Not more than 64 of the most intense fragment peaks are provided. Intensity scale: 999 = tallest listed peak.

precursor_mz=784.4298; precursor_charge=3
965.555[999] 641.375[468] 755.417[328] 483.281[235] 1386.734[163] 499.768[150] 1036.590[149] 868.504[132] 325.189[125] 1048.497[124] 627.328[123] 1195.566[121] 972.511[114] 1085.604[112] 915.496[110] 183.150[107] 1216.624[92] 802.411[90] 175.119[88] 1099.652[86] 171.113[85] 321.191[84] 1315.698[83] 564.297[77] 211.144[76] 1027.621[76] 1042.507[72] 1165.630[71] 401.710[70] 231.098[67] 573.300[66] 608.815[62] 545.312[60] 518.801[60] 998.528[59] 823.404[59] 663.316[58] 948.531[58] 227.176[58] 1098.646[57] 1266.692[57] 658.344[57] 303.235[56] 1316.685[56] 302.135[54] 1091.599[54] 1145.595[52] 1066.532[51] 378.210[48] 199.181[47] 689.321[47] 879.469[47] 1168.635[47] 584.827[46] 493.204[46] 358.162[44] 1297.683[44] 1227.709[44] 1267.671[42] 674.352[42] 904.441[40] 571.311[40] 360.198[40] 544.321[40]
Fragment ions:
y_1	175.119
y_3	360.198
y_4	544.321
y_5	641.375
y_5++	321.191
y_6	755.417
y_6++	378.210
y_7	868.504
y_8	965.555
y_8++	483.281
y_9	1036.590
y_9++	518.801
y_10	1165.630
y_11	1266.692
b_2	171.113
b_6	663.316
b_9	972.511
b_10	1085.604
b_12	1315.698
b_12++	658.344
b_13	1386.734
y_8-NH3	948.531
b_11-H2O	1168.635
b_11-H2O++	584.827
b_12-H2O	1297.683
int. PL-CO	183.150
int. LL-CO	199.181
int. PL	211.144
int. LL	227.176
int. TE	231.098
int. TEA	302.135
int. PLN	325.189
int. PEEH	493.204
Assignment: VAPEEHPVLLTEAPLNPK(+56.03)ANR (90%)
Calculated monoisotopic mass: 2350.2645 Da
Mass error: +1.3 ppm
Share of listed intensity explained: 66%
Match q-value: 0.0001

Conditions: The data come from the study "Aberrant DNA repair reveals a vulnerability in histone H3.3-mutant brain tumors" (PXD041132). Sample from Homo sapiens. The study asks how pediatric glioma histone H3.3 mutations (K27M, G34R, G34V) affect histone modifications alongside aberrant DNA repair. U2OS cells expressing SNAP-tagged wild-type or mutant H3.3 were extracted, and histone bands were profiled for post-translational modifications by label-free LC-MS/MS, with solvent blanks included. Sample conditions: strain: U2OS; material: cells (histone gel bands from total extract). Proteolysis was carried out with trypsin. Instrument: Q Exactive HF, HCD.